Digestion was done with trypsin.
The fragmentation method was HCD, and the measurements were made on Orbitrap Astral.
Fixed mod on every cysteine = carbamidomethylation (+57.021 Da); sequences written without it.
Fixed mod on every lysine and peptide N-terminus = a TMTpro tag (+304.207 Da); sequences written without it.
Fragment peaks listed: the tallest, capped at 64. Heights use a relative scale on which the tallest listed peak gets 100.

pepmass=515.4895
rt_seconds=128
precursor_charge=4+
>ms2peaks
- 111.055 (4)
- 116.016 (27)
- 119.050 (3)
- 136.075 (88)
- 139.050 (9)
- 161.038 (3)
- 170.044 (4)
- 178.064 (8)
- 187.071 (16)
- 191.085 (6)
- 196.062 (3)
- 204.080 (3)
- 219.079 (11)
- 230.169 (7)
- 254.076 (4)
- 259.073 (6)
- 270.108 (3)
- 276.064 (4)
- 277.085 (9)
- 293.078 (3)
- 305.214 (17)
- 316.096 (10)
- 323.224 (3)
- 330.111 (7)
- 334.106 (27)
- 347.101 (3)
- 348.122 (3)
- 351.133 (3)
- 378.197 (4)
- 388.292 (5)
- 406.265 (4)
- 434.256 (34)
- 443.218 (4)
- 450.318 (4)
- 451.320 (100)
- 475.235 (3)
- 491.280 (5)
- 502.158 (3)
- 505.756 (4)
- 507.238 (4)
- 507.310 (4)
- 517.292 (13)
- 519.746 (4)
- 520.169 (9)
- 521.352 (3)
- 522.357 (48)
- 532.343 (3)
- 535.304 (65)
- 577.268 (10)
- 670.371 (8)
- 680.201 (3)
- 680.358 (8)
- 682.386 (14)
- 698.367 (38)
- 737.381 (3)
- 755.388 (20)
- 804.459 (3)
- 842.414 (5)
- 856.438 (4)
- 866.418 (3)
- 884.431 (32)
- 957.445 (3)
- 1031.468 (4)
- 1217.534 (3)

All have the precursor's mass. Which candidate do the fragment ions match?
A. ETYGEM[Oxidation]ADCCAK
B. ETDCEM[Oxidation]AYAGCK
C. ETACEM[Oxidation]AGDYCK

Candidate A. Matches (b and y ions) = 12 for A, 3 for B and 3 for C.

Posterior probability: 0.99
Ions assigned:
451.320  y1
522.357  y2
682.386  y3
842.414  y4
957.445  y5
434.256  b1
535.304  b2
698.367  b3
755.388  b4
884.431  b5
1031.468  b6
1217.534  b8
517.292  b2-H2O
680.358  b3-H2O
737.381  b4-H2O
866.418  b5-H2O
406.265  a1
507.310  a2
670.371  a3
856.438  a5
187.071  int(GE)
191.085  int(M[Oxidation]A-CO)
219.079  int(M[Oxidation]A)
259.073  int(EM[Oxidation]-H2O)
276.064  int(DC)
277.085  int(EM[Oxidation])
316.096  int(GEM[Oxidation]-H2O)
330.111  int(EM[Oxidation]A-H2O)
334.106  int(GEM[Oxidation])
347.101  int(ADC)
348.122  int(EM[Oxidation]A)
136.075  Y immonium
305.214  tag ion